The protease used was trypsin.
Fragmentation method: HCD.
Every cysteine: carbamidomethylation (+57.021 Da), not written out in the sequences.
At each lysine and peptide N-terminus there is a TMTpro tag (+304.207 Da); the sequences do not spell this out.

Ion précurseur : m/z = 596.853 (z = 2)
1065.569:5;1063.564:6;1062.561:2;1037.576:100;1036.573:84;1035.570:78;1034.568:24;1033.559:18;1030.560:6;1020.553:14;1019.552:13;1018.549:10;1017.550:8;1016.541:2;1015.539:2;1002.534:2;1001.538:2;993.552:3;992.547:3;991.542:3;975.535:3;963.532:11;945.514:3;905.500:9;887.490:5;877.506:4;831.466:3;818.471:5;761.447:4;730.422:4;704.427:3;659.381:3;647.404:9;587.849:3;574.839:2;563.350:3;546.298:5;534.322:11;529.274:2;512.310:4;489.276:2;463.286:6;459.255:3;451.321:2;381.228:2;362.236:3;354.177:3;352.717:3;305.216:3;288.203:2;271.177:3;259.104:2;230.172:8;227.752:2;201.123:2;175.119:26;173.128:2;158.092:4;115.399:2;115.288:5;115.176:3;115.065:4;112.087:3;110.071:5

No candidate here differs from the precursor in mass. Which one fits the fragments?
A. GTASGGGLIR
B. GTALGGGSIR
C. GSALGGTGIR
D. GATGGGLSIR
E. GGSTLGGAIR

B
b and y ions that find a matching peak: 9 for A, 15 for B, 5 for C, 8 for D and 5 for E.

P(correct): 99%
Peak assignments:
mz,ion
112.087,immonium R-NH3
158.092,y1-NH3
175.119,y1
271.177,y2-NH3
288.203,y2
305.216,intact tag
362.236,b1
463.286,b2
489.276,y5
529.274,y6-NH3
534.322,b3
546.298,y6
587.849,precursor-H2O++
647.404,b4
659.381,y7
704.427,b5
730.422,y8
761.447,b6
818.471,b7
831.466,y9
877.506,a8
887.490,b8-H2O
905.500,b8